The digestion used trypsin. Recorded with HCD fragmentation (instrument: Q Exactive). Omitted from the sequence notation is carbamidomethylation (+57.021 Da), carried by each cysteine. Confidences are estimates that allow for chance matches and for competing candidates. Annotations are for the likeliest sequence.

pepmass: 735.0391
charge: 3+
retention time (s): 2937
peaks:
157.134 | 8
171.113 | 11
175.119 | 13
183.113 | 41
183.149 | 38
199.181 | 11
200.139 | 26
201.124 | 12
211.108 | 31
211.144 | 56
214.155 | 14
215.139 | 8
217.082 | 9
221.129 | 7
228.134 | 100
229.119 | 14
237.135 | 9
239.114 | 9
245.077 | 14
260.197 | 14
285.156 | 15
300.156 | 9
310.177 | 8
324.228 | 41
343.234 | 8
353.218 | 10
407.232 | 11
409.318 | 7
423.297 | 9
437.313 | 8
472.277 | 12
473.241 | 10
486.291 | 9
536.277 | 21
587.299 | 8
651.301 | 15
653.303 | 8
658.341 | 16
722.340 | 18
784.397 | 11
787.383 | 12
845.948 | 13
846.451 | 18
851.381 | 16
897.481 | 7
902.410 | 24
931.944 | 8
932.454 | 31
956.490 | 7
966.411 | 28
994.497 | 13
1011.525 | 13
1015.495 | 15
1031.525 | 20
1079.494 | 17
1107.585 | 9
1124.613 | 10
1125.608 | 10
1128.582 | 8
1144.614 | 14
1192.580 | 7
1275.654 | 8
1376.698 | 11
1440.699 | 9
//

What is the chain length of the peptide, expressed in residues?
It contains 19 residues.

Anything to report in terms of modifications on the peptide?
Yes. Modification list: oxidation on M17.

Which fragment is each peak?
200.139: a2; 211.108: b2-NH3; 228.134: b2; 260.197: y2; 285.156: int. NLG; 300.156: int. LGE; 343.234: y3-CH4SO; 407.232: y3; 472.277: y4-CH4SO; 536.277: y4; 651.301: y5; 658.341: y6-CH4SO; 722.340: y6; 787.383: y7-CH4SO; 846.451: b8-H2O; 851.381: y7; 902.410: y8-CH4SO; 931.944: y16++; 966.411: y8; 994.497: b9-NH3; 1011.525: b9; 1015.495: y9-CH4SO; 1079.494: y9; 1107.585: b10-NH3; 1124.613: b10; 1125.608: b10 isotope; 1128.582: y10-CH4SO; 1192.580: y10; 1275.654: y11-CH4SO; 1376.698: y12-CH4SO; 1440.699: y12

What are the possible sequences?
LNLGEVHTFILDEADEM[Oxidation]LK, 99%

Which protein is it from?
ATP-dependent RNA helicase DeaD (deaD, B6ER63), residues 145 to 163.

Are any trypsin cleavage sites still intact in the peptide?
No, none.